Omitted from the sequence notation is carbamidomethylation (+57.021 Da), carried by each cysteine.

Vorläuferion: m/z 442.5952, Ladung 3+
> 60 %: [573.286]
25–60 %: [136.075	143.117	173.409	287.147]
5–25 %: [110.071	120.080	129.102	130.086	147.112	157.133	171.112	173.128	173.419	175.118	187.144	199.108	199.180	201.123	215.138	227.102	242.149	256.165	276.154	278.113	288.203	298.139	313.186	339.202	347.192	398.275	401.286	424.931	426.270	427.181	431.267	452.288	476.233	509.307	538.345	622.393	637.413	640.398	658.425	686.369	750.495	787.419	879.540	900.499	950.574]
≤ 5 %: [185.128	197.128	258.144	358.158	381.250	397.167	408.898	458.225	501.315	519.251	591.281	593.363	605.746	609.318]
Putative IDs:
1. AVAALLTIPEAEK	99%
Elemental formula: C60H104N14O19 | Theoretical neutral mass: 1324.7602 Da | Cleavages seen: 11 of 12 | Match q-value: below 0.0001 | From protein: Cullin-associated NEDD8-dissociated protein 1 (CAND1, Q86VP6) | Residues: 1179-1191 | Neutral mass: 1324.764 Da
Peak labels:
mz,ion
573.286,y5
287.147,y5(2+)
143.117,a2
347.192,y3
129.102,y1-18
787.419,y7
298.139,internal PEA
426.270,b5
171.112,b2
242.149,b3
227.102,internal PE
313.186,b4
427.181,internal PEAE
256.165,internal AAL
476.233,y4
147.112,y1
686.369,y6
900.499,y8
622.393,b7-18
187.144,internal LT-28
199.108,internal PE-28
157.133,internal AL-28
130.086,y1-17
276.154,y2
398.275,a5
215.138,internal LT
640.398,b7
258.144,y2-18
197.128,internal LT-18
185.128,internal AL
458.225,y4-18

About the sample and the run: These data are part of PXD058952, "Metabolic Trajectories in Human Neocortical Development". Species of origin: Homo sapiens. The peptides result from digestion with trypsin. Which instrument and fragmentation? Orbitrap Fusion and HCD.